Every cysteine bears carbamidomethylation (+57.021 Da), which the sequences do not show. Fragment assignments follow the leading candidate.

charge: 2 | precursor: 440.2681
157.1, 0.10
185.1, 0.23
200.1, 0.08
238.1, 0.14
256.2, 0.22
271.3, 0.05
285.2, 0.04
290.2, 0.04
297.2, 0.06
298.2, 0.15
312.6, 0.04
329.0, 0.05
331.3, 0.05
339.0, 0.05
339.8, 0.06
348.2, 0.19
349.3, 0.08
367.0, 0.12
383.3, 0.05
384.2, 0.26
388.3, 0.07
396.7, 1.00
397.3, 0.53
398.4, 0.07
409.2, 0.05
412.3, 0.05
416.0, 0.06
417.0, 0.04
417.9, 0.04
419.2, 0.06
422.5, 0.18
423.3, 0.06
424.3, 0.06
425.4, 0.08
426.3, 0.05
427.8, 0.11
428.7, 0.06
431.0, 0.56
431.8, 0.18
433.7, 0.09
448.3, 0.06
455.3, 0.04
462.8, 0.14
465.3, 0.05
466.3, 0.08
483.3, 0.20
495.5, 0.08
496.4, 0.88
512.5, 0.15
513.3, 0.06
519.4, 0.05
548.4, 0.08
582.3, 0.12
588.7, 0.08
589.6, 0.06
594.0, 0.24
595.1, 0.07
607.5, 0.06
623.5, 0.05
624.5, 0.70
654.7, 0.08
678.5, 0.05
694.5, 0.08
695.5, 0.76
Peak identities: 298.2 is y2, 397.3 is y3, 496.4 is y4, 624.5 is y5, 695.5 is y6, 348.2 is y6^2, 396.7 is y7^2, 256.2 is b3, 384.2 is b4, 483.3 is b5, 582.3 is b6, 238.1 is b3-H2O, 465.3 is b5-H2O, 466.3 is b5-NH3, 157.1 is a2, 455.3 is a5, 185.1 is b2 or y1, 431.0 is parent-H2O^2, 398.4 is y3 M+1
Sequence: SPAQVVLR[Label:13C(6)15N(4)] (0.99)
Chemical formula: C32[13C]6H68N8[15N]4O11; Calculated monoisotopic mass: 878.5213 Da; Precursor error: +0.4 ppm; Matched intensity: 65%; Protein's organism: Staphylococcus aureus; Neutral mass: 878.522 Da

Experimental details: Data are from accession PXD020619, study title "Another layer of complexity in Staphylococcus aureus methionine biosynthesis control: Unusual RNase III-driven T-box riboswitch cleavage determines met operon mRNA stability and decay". In terms of species, the sample is from Staphylococcus aureus subsp. aureus str. Newman. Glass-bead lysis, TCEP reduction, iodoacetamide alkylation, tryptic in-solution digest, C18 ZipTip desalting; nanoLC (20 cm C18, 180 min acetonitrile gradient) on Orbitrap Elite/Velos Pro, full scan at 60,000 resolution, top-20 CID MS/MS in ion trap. Digestion enzyme: trypsin. Acquired with CID fragmentation. The fragment scans are low resolution (about ±0.5 m/z).